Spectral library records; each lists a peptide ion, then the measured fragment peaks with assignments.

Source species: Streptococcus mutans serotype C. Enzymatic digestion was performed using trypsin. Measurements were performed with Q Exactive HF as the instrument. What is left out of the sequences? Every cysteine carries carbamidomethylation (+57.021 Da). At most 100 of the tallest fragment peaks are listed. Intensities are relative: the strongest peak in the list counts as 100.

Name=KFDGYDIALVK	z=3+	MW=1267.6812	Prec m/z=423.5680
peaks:
88.040[23] "imm D"; 102.055[4]; 119.049[4]; 120.081[14] "imm F"; 129.102[65] "y1-18"; 130.087[34] "y1-17"; 136.076[100] "imm Y"; 143.118[9]; 147.113[64] "y1"; 155.118[3]
157.134[18] "int(IA-28)"; 158.092[2]; 175.120[13]; 183.113[2]; 185.128[38] "int(IA)"; 185.165[11] "int(LV-28)"; 193.098[3]; 197.129[2]; 199.107[3]; 201.124[20] "int(DI-28)"
213.161[3] "int(LV)"; 217.615[7]; 221.127[3]; 228.171[7] "y2-18"; 229.119[4] "int(DI)"; 231.151[2]; 237.124[2]; 239.176[3]; 246.181[55] "y2"; 246.208[3]
248.177[3] "a2"; 253.191[3]; 256.129[2]; 258.160[2] "b2-18"; 259.145[2] "b2-17"; 263.105[2] "int(FD)"; 276.170[3] "b2"; 283.143[2]; 284.196[4] "int(ALV)"; 298.213[11] "int(IAL)"
300.156[17] "int(DIA)"; 301.155[2]; 303.696[3]; 331.205[3]; 336.120[8] "int(DGY)"; 345.188[2]; 355.637[7]; 359.264[24] "y3"; 373.188[3] "b3-18"; 391.197[10] "b3"
402.247[4]; 413.239[3] "int(DIAL)"; 420.226[7] "a4"; 430.206[3] "b4-18"; 430.302[84] "y4"; 430.368[4]; 448.217[19] "b4"; 451.147[4] "int(DGYD)"; 460.714[3]; 461.214[3]
469.697[2]; 539.761[2]; 543.387[16] "y5"; 548.771[3]; 565.274[2]; 583.289[8] "a5"; 593.272[2] "b5-18"; 598.214[2]; 611.278[18] "b5"; 658.415[11] "y6"
698.308[4]; 708.298[3] "b6-18"; 709.293[3]; 726.310[58] "b6"; 839.382[3]; 840.401[3]
$$$$
Probability correct: 99%

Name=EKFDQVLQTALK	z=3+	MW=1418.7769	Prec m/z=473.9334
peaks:
101.071[12] "imm Q"; 102.055[20] "a1"; 110.072[3]; 120.081[28] "imm F"; 129.066[6]; 129.102[54] "y1-18"; 130.065[36]; 130.086[46] "y1-17"; 132.081[6]; 136.076[27]
147.113[80] "y1"; 157.134[3]; 159.078[4]; 159.092[100]; 170.060[3]; 173.092[9]; 175.119[3]; 181.060[13]; 183.113[4]; 187.087[12]
199.071[12]; 201.123[3]; 209.055[14]; 212.103[4]; 216.046[12]; 216.098[6]; 226.082[24]; 240.134[16] "b2-18"; 242.150[10]; 242.186[8] "y2-18"
244.092[11]; 255.150[3]; 258.122[29]; 260.197[60] "y2"; 260.227[3]; 263.103[3]; 272.175[24]; 283.140[6]; 284.131[3]; 286.177[3] "int(TAL)"
298.131[3]; 300.171[8]; 329.690[8]; 331.234[14] "y3"; 333.665[11]; 342.669[3]; 343.199[3] "int(LQT)"; 351.167[10]; 367.138[11]; 371.204[3]
384.167[14]; 387.202[3] "b3-18"; 391.161[8] "int(FDQ)"; 394.151[6]; 395.134[10]; 395.180[4]; 396.224[9]; 399.182[5]; 408.227[3]; 412.160[17]
414.236[9] "int(LQTA)"; 421.149[4]; 432.282[23] "y4"; 438.178[10]; 444.201[16]; 445.210[3]; 446.275[45]; 459.305[3]; 466.169[11]; 483.199[8]
490.230[3] "int(FDQV)"; 498.234[4]; 502.229[13] "b4-18"; 517.313[58]; 519.253[10] "int(KFDQ)"; 520.242[3] "b4"; 537.267[3]; 542.331[14] "y5-18"; 543.316[25] "y5-17"; 557.298[3]
560.339[28] "y5"; 566.290[3]; 574.325[8]; 595.253[3]; 602.388[3]; 613.261[12]; 630.288[9] "b5-18"; 631.274[4] "b5-17"; 648.300[10] "b5"; 652.254[8]
656.403[3] "y6-17"; 669.278[3]; 673.424[44] "y6"; 694.346[7]; 703.391[32]; 712.339[3]; 729.355[9] "b6-18"; 747.362[8] "b6"; 772.496[8] "y7"; 817.440[3]
$$$$
Probability correct: 99%